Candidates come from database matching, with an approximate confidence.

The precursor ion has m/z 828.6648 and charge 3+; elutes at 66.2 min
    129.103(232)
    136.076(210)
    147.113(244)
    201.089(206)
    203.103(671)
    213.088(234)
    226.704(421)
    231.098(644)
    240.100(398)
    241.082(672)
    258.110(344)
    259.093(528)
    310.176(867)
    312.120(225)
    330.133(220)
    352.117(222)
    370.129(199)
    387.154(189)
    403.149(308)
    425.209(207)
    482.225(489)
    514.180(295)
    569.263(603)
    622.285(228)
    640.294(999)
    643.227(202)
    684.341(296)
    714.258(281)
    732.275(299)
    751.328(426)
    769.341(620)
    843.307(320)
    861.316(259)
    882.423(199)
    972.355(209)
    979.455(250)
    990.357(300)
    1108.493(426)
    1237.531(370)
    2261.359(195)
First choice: TEGDEEAEEEQEEN(-17.03)LEASGDYK
Confidence: 75%
Other candidates: none of these 25%
Measured neutral mass: 2482.973 Da
Ion assignments: y1 +K at 147.113, y2 +Y at 310.176, y3 +D at 425.209, y4 +G at 482.225, y5 +S at 569.263, y6 +A at 640.294, y7 +E at 769.341, y8 +L at 882.423, y9 +N(-17.03) at 979.455, y10 +E at 1108.493, y11 +E at 1237.531, b2 +TE at 231.098, b4 +GD at 403.149, b7 +EEA at 732.275, b8 +E at 861.316, b9 +E at 990.357, y1-H2O at 129.103, y6-H2O at 622.285, y7-H2O at 751.328, b2-H2O at 213.088, b5-H2O at 514.180, b6-H2O at 643.227, b7-H2O at 714.258, b8-H2O at 843.307, b9-H2O at 972.355, a2 at 203.103, int. EA at 201.089, int. EQ-H2O at 240.100, int. EE-H2O at 241.082, int. EQ at 258.110, int. EE at 259.093, int. EEA-H2O at 312.120, int. EEA at 330.133, int. EEQ at 387.154, immonium Y at 136.076

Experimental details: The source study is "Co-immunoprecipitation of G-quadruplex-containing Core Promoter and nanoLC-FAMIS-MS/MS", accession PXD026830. Sample organism: Homo sapiens. The study asks how G-quadruplex structures in core promoter DNA influence transcription by identifying nuclear proteins that bind a biotin-labeled G4-forming core promoter DNA. Pull-downs with HEK293T nuclear extract were done with or without the G4-stabilizing ligand TMPyP4 (20 µM). Sample conditions: strain: HEK293T; material: nuclear extract; extract: pull-down with biotinylated G4-containing core promoter DNA; treatment: vehicle (DMSO). Digestion of the proteins employed trypsin. Mass spectrometer Orbitrap Exploris 480, fragmentation HCD.